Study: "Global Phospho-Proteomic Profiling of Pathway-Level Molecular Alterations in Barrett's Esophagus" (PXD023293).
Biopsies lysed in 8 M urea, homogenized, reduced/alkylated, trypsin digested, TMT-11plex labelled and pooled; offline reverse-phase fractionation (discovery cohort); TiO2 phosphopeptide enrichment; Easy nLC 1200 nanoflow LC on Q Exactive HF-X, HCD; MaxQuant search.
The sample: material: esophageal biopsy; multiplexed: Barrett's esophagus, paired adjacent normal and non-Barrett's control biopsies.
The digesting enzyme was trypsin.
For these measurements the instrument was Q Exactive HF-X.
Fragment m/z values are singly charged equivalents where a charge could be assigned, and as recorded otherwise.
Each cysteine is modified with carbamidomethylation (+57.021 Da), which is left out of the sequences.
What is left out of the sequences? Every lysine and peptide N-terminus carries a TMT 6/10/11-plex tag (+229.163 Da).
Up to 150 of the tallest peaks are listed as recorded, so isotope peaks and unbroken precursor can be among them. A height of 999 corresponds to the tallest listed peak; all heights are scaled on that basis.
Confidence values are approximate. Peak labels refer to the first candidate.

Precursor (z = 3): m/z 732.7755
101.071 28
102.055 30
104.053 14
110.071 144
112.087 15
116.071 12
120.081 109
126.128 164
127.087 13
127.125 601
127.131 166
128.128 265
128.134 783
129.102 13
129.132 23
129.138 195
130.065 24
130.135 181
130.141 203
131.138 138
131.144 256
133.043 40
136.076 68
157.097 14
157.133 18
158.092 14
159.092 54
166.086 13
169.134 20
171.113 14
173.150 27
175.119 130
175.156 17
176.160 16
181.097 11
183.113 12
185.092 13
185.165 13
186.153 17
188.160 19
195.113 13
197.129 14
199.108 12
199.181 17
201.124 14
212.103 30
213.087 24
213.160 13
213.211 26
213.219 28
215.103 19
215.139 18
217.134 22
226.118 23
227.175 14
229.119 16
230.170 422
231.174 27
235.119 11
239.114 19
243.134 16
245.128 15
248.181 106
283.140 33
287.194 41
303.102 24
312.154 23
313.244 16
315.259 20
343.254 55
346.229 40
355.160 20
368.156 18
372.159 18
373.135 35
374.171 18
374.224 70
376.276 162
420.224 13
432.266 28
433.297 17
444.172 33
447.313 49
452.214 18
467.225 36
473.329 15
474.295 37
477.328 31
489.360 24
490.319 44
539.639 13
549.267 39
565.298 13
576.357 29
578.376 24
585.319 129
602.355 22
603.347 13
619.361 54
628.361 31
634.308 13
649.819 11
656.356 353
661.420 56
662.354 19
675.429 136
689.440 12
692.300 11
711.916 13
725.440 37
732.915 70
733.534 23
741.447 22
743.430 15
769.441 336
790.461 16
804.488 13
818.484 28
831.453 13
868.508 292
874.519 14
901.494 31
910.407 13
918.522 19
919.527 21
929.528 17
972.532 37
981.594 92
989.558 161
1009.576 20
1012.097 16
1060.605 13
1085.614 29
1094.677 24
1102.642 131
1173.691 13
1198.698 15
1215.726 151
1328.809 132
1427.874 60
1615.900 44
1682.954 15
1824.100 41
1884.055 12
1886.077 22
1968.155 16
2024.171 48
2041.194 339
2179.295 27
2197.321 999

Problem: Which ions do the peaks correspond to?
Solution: 175.12 (y1 +R), 661.42 (y3 +KE), 790.46 (y4 +E), 918.52 (y5 +Q), 989.56 (y6 +A), 1102.64 (y7 +I), 1215.73 (y8 +L), 1328.81 (y9 +L), 1427.87 (y10 +V), 287.19 (b1 +G), 374.22 (b2 +S), 585.32 (b4 +PN), 656.36 (b5 +A), 769.44 (b6 +L), 868.51 (b7 +V), 981.59 (b8 +L), 1094.68 (b9 +L), 158.09 (y1-17), 901.49 (y5-17), 972.53 (y6-17), 1085.61 (y7-17), 1198.70 (y8-17), 346.23 (a2), 628.36 (a5), 741.45 (a6), 283.14 (PNA internal), 101.07 (imm. Q), 102.06 (imm. E), 112.09 (imm. R-17), 230.17 (whole tag), 126.13 (reporter), 127.13 (reporter), 127.13 (reporter), 128.13 (reporter), 128.13 (reporter), 129.13 (reporter), 129.14 (reporter), 130.14 (reporter), 130.14 (reporter), 131.14 (reporter), 131.14 (reporter), 231.17 (whole tag iso1), 919.53 (y5 iso1)

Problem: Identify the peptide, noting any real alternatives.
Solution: GSPNALVLLIAQEKER (confidence 99%)